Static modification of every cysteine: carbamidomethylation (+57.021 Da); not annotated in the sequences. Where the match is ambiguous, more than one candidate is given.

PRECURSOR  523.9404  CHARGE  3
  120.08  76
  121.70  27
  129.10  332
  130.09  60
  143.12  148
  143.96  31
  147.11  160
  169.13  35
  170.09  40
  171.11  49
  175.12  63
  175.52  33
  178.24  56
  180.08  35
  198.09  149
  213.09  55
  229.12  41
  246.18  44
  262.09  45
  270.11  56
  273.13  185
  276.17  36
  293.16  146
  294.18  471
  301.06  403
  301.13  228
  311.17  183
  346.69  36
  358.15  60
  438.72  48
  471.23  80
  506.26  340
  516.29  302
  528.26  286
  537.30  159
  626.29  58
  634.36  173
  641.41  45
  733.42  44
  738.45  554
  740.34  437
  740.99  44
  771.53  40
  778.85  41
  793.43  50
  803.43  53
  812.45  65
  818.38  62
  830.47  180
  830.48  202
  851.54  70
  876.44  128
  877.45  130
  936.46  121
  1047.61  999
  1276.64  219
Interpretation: HYGIGPDPVKPDFK
Confidence: high, 99%
Could also be: none close
Formula: C74H108N18O20; Cleavages seen: 10 of 13; Protein's organism: Trichoplusia ni; Observed mass: 1568.799 Da; Order not shown by the fragments: H1-Y2, P6-D7, P11-D12
Peak annotations: 120.08 is imm(F), 129.10 is y1-18, 130.09 is y1-17, 147.11 is y1, 270.11 is int(GPD), 273.13 is a2, 276.17 is y2-18, 294.18 is y2, 301.13 is b2, 358.15 is b3, 471.23 is b4, 506.26 is y4, 528.26 is b5, 537.30 is int(PDPVK), 634.36 is y5, 733.42 is y6, 740.34 is b7, 830.48 is y7, 936.46 is b9, 1276.64 is b12

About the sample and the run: Species in the dataset: Spodoptera frugiperda and Trichoplusia ni. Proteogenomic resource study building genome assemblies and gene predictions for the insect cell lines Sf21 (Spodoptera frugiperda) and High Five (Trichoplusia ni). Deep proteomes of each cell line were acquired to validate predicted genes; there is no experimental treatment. Sample conditions: strain: High Five; material: cells; extract: tryptic peptides, high pH reversed-phase prefractionated; method: MaxQuant Andromeda peak list, HCD FTMS. Proteolytic enzyme: trypsin. Note that fragments of known charge are reported as if singly charged.